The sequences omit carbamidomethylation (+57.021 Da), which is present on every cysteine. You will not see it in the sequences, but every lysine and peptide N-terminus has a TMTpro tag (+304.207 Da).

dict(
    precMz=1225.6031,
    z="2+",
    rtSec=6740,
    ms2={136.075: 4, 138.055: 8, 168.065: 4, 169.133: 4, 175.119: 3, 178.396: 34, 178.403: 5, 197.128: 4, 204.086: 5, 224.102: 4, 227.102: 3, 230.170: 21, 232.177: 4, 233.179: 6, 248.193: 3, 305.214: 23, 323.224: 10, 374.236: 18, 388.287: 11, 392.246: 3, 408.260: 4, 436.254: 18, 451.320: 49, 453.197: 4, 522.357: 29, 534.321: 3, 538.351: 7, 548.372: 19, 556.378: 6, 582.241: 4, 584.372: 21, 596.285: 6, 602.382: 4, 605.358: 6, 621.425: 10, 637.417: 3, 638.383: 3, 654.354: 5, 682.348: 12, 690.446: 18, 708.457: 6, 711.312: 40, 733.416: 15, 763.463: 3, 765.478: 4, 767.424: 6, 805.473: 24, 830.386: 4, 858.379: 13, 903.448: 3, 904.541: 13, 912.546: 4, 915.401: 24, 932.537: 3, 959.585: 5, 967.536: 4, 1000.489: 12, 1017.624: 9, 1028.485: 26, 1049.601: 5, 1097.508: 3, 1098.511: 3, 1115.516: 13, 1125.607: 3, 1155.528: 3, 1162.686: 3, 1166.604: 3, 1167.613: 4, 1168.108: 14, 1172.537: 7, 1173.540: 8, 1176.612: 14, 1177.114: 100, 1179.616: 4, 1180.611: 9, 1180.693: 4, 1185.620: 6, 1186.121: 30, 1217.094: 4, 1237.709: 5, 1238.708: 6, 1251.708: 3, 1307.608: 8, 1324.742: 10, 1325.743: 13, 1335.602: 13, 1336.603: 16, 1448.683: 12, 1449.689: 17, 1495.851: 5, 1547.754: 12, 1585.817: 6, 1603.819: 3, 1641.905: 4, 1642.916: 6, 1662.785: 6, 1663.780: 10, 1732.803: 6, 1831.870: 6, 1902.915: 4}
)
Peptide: MCDFGISGYLVDS[+79.9663]VAK, very strong
PTMs: phosphorylation on S13
Molecular formula: C93[13C]14H171N20[15N]4O34PS2
Precursor mass error: -0.1 ppm
Backbone bonds with an ion: 15 of 15
Fragment annotation: 451.32 [y1], 522.36 [y2], 621.43 [y3], 903.45 [y5], 436.25 [b1], 596.29 [b2], 711.31 [b3], 858.38 [b4], 915.40 [b5], 1028.49 [b6], 1115.52 [b7], 1172.54 [b8], 1335.60 [b9], 1448.68 [b10], 1547.75 [b11], 1662.79 [b12], 690.45 [y4-H3PO4], 805.47 [y5-H3PO4], 904.54 [y6-H3PO4], 1017.62 [y7-H3PO4], 1180.69 [y8-H3PO4], 1237.71 [y9-H3PO4], 1324.74 [y10-H3PO4], 1641.91 [y13-H3PO4], 1097.51 [b7-H2O], 408.26 [a1], 830.39 [a4], 1000.49 [a6], 1307.61 [a9], 1176.61 [parent-H3PO4 2+], 1217.09 [parent-NH3 2+], 136.08 [Y immonium], 305.21 [tag ion], 1098.51 [b7-H2O isotope], 1173.54 [b8 isotope], 1238.71 [y9-H3PO4 isotope], 1325.74 [y10-H3PO4 isotope], 1336.60 [b9 isotope], 1449.69 [b10 isotope], 1642.92 [y13-H3PO4 isotope], 1663.78 [b12 isotope]

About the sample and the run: Origin (species): Homo sapiens. Sample conditions: extract: phosphopeptide enrichment (Fe-NTA). Proteolysis: trypsin. Instrument: Orbitrap Fusion Lumos, HCD.